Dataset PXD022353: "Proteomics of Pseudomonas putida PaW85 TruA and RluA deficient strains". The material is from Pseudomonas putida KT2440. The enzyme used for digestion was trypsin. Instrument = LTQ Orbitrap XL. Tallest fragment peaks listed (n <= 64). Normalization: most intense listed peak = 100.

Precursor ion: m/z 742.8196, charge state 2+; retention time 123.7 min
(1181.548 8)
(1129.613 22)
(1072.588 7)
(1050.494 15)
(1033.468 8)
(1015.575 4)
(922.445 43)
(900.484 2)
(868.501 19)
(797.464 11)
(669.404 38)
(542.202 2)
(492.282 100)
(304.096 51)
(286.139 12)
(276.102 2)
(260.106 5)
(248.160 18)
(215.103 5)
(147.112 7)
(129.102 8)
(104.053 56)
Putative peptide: DGMMQGC[Carbamidomethyl]NVPFTK - 0.99
Mods: carbamidomethylation on C7
Formula: C61H97N17O20S3
Calculated monoisotopic mass: 1483.6258 Da
Backbone bonds with an ion: 6 of 12
Protein: 1-(5-phosphoribosyl)-5-[(5-phosphoribosylamino)methylideneamino] imidazole-4-carboxamide isomerase (hisA, Q88R42)
Species: Pseudomonas putida
Order not fixed by the main ion series: D1-M3, G6-V9, P10-F11
Peaks accounted for: 104.053 = imm. M, 129.102 = y1-H2O, 147.112 = y1, 248.160 = y2, 260.106 = internal MQ, 276.102 = a3, 304.096 = b3, 492.282 = y4, 922.445 = y8, 1033.468 = y9-NH3, 1050.494 = y9, 1181.548 = y10
Apparently also in the isolation window: VDAAGGFAQPALAAAR (2+, m/z 743.39): 215.103 = b2, 286.139 = b3, 669.404 = y7, 797.464 = y8, 868.501 = y9, 1015.575 = y10, 1072.588 = y11, 1129.613 = y12